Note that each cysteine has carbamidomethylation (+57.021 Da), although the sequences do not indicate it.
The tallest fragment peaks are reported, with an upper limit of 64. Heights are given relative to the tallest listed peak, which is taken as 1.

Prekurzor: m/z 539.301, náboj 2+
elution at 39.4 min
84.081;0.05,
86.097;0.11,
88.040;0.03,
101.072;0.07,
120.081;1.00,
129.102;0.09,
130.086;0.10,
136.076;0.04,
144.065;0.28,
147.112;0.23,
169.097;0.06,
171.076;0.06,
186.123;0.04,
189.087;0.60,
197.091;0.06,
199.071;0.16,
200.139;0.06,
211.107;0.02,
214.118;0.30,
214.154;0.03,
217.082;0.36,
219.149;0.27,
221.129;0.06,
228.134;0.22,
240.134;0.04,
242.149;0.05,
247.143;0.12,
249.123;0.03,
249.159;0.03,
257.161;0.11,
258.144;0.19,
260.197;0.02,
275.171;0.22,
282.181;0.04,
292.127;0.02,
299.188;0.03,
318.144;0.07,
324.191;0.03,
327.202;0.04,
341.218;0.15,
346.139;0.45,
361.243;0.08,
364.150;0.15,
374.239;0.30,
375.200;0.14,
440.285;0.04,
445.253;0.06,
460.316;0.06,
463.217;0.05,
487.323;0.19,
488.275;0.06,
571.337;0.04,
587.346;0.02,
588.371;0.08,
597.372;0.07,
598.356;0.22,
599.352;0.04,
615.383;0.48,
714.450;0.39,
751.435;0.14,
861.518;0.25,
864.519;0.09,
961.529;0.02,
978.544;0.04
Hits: {"DTFVQIVQK": 0.99}
Modifications: none | Elemental formula: C49H80N12O15 | Intensity explained: 78% | From protein: Malate dehydrogenase (PSYICH_LOCUS7078, A0A9P0GDA6) | Residues whose order the peaks leave open: D1-T2
Marked peaks: y1 = 147.11, y2 = 275.17, y3 = 374.24, y4 = 487.32, y5 = 615.38, y6 = 714.45, y7 = 861.52, b2 = 217.08, b3 = 364.15, b4 = 463.22, y1-H2O = 129.10, y1-NH3 = 130.09, y2-H2O = 257.16, y2-NH3 = 258.14, y5-NH3 = 598.36, b2-H2O = 199.07, b3-H2O = 346.14, a1 = 88.04, a2 = 189.09, internal VQ-CO = 200.14, internal QI-CO = 214.15, internal FV-CO = 219.15, internal TF-CO = 221.13, internal VQ = 228.13, internal QI = 242.15, internal FV = 247.14, internal TF = 249.12, internal VQI = 341.22, internal FVQ = 375.20, internal VQIV = 440.29, K-NH3 immonium = 84.08, L/I immonium = 86.10, Q immonium = 101.07, F immonium = 120.08
Likely co-fragmented peptide: VNLYQVTLK, 2+, precursor 539.32. Ions: b2 = 214.12, y2 = 260.20, b3 = 327.20, y3 = 361.24, y5 = 588.37, y6 = 751.44, y7 = 864.52

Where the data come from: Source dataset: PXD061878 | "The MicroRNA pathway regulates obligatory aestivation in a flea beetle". organism=Psylliodes chrysocephalus. Recorded for this sample: material: whole body, adult females (pool of 4). The digest was prepared with trypsin. The spectra come from Q Exactive, and fragmentation was by HCD.